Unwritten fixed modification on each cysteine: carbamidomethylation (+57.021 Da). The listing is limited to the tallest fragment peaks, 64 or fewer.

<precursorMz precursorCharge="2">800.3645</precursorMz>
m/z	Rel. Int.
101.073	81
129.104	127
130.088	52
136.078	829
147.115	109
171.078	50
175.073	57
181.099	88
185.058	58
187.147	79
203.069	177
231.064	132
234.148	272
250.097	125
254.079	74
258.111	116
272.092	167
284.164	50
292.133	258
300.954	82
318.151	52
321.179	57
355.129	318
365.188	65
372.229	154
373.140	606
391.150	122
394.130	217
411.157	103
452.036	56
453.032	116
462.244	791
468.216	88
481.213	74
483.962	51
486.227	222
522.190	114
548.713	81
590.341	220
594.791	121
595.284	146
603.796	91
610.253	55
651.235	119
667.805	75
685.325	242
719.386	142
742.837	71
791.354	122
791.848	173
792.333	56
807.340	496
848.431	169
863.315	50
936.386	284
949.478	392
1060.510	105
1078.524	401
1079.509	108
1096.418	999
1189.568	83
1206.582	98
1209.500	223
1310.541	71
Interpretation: DDYQETEEKPMSK
Assignment confidence: 90%
Modifications: none
Explained intensity: 53%
Cleavages seen: 12 of 12
Taxon: Carnobacterium divergens
Observed mass: 1598.714 Da
Order taken from the database: none
Peaks accounted for:
y1: 147.115
y2: 234.148
y3: 365.188
y4: 462.244
y5: 590.341
y6: 719.386
y7: 848.431
y8: 949.478
y9: 1078.524
y10: 1206.582
y10 2+: 603.796
y11 2+: 685.325
y12 2+: 742.837
b2: 231.064
b3: 394.130
b4: 522.190
b5: 651.235
y1-H2O: 129.104
y1-NH3: 130.088
y9-H2O: 1060.510
y10-H2O 2+: 594.791
y10-NH3 2+: 595.284
b7-H2O: 863.315
a2: 203.069
precursor-H2O 2+: 791.354
precursor-NH3 2+: 791.848
internal QE: 258.111
internal YQ: 292.133
immonium Q: 101.073
immonium Y: 136.078

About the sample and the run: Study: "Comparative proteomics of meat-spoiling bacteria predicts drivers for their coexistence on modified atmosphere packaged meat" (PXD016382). The sample: material: bacterial cells; medium: meat simulation medium; time: exponential growth phase. Digest: trypsin. Instrument: Q Exactive HF-X (fragmentation by HCD).